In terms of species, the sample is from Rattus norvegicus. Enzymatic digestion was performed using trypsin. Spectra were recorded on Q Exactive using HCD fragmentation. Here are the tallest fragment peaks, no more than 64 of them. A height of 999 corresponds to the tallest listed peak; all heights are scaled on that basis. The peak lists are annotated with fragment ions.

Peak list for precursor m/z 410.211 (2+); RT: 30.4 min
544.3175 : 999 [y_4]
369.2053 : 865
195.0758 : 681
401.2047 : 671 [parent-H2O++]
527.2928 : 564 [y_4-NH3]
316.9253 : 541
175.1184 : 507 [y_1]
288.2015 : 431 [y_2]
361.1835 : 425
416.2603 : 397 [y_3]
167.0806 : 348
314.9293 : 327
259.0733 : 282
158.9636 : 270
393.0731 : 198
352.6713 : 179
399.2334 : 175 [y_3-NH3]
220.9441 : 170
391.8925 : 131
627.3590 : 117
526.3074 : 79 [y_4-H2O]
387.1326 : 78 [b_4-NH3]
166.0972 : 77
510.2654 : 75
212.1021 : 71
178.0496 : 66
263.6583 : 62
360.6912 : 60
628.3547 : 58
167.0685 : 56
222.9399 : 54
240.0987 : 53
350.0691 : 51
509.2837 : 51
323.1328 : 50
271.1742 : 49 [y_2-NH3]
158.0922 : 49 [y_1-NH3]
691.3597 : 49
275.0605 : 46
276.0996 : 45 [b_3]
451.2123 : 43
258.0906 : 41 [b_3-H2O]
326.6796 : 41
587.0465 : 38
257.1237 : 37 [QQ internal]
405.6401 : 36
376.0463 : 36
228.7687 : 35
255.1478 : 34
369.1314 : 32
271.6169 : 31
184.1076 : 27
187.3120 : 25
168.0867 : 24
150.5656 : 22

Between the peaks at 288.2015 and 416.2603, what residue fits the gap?
Gap: 128.0588 | Match: glutamine (Q) | Residue mass: 128.0586

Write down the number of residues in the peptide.
It contains 7 residues.

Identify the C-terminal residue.
The residue is arginine (R).

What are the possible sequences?
  MSGQQLR: 0.85

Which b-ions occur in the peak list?
b3.

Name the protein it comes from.
RCG50730 (rCG_50730, A6KCI8), residues 1 to 7.

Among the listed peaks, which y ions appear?
y1, y2, y3 and y4.

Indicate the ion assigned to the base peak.
m/z 544.3175 is identified as y_4, representing the last 4 residues (QQLR), charge 1+.